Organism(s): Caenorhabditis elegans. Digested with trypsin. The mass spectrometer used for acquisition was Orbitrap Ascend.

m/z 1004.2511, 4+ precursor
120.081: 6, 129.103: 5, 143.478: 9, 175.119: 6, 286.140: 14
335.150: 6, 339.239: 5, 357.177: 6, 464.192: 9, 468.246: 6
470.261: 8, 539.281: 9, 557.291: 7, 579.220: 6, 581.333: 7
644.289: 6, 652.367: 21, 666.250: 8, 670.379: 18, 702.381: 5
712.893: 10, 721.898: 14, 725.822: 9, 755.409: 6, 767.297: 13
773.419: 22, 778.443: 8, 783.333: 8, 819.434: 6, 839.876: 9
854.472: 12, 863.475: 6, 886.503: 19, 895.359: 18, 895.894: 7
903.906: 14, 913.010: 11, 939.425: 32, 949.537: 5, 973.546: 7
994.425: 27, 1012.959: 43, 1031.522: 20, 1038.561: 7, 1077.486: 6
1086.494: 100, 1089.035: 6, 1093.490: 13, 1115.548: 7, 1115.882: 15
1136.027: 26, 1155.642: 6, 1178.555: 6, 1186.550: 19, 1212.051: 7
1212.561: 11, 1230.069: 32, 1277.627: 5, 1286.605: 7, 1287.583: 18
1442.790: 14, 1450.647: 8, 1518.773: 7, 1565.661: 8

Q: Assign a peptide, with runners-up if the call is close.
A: LGDLASIPIKFDTAISTVFFAQLDYH[Carbamidomethyl]VVQTSDEC[Carbamidomethyl]R (good, 90%)

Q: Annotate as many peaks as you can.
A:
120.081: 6 imm F, 129.103: 5 ?, 143.478: 9 ?, 175.119: 6 y1+, 286.140: 14 b3+
335.150: 6 y2+, 339.239: 5 int(PIK), 357.177: 6 int(QLD), 464.192: 9 y3+, 468.246: 6 ?
470.261: 8 b5+, 539.281: 9 b6-H2O+, 557.291: 7 b6+, 579.220: 6 y4+, 581.333: 7 ?
644.289: 6 y10++, 652.367: 21 b7-H2O+, 666.250: 8 y5+, 670.379: 18 b7+, 702.381: 5 int(PIKFDT)
712.893: 10 b14-H2O++, 721.898: 14 b14++, 725.822: 9 y11++, 755.409: 6 ?, 767.297: 13 y6+
773.419: 22 ?, 778.443: 8 b15++, 783.333: 8 y12++, 819.434: 6 ?, 839.876: 9 y13++
854.472: 12 ?, 863.475: 6 b17-H2O++, 886.503: 19 ?, 895.359: 18 y7+, 895.894: 7 ?
903.906: 14 y14++, 913.010: 11 b18-H2O++, 939.425: 32 y15++, 949.537: 5 ?, 973.546: 7 ?
994.425: 27 y8+, 1012.959: 43 y16++, 1031.522: 20 ?, 1038.561: 7 ?, 1077.486: 6 y17-H2O++
1086.494: 100 y17++, 1089.035: 6 ?, 1093.490: 13 y9+, 1115.548: 7 y28+++, 1115.882: 15 y28+++ M+1
1136.027: 26 y18++, 1155.642: 6 ?, 1178.555: 6 ?, 1186.550: 19 y19++, 1212.051: 7 ?
1212.561: 11 ?, 1230.069: 32 y20++, 1277.627: 5 ?, 1286.605: 7 y21++, 1287.583: 18 y10+
1442.790: 14 b14+, 1450.647: 8 y11+, 1518.773: 7 ?, 1565.661: 8 y12+

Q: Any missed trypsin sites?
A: The count is 1, after K10.

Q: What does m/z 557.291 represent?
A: Peak at m/z 557.291, assigned b6+: the first 6 residues (LGDLAS), charge 1+.